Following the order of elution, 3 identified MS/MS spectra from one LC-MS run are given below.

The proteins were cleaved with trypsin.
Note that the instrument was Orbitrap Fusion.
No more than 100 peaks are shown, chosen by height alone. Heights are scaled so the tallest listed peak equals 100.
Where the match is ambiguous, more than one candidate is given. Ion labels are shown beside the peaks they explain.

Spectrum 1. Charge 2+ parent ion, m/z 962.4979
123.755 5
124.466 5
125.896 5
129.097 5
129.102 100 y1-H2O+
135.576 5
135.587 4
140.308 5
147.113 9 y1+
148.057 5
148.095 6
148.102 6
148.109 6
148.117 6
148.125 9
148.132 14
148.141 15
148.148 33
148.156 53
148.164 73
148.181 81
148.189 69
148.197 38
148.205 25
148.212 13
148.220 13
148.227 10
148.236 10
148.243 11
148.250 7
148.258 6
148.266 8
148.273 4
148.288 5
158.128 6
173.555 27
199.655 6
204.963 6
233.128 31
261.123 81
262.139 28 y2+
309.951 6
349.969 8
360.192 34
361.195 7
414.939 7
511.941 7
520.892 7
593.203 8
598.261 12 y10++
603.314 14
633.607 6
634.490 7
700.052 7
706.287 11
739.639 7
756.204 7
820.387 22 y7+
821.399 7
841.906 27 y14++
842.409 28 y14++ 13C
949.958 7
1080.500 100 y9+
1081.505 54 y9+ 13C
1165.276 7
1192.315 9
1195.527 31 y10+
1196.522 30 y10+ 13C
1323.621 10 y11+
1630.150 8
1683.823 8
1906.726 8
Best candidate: LKPYVKDPYGC(cam)DLLDK
Certainty: probable

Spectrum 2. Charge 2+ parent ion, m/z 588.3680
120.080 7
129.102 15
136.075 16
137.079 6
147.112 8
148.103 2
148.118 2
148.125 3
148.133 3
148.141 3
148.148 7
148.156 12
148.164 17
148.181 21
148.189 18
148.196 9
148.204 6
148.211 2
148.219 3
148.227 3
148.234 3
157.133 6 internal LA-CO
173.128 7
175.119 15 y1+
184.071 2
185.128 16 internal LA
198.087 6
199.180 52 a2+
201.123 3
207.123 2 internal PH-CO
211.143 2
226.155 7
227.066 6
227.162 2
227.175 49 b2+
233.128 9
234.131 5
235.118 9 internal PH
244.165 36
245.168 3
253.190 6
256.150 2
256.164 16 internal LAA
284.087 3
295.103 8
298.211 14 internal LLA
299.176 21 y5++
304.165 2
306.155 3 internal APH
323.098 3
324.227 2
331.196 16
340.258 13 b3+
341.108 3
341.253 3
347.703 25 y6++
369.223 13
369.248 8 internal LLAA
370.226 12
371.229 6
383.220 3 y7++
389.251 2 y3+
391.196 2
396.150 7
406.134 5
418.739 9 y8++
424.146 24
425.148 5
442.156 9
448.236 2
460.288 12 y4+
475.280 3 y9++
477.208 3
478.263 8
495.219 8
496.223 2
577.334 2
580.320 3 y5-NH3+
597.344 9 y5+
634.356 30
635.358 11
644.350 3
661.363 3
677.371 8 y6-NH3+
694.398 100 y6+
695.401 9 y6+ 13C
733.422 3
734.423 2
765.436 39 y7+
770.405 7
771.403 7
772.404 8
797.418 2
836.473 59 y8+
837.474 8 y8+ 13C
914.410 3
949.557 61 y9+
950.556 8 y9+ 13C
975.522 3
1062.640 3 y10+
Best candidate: LLLAAPHATLR
Certainty: secure

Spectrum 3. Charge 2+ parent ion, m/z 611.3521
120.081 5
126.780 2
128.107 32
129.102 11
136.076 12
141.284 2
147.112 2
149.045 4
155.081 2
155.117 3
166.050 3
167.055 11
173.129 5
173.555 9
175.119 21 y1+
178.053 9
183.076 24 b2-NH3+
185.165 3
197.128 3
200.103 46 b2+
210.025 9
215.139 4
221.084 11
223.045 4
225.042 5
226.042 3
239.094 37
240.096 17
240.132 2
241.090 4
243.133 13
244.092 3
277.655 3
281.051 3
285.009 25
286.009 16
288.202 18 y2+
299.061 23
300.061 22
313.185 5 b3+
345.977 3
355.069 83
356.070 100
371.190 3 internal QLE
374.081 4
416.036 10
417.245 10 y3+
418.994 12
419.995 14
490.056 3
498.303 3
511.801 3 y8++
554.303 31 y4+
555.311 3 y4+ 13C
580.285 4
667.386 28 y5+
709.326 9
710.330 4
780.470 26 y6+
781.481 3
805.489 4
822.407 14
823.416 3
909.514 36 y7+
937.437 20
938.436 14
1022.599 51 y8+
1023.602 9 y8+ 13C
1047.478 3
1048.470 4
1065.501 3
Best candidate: AQLELLHELR
Certainty: secure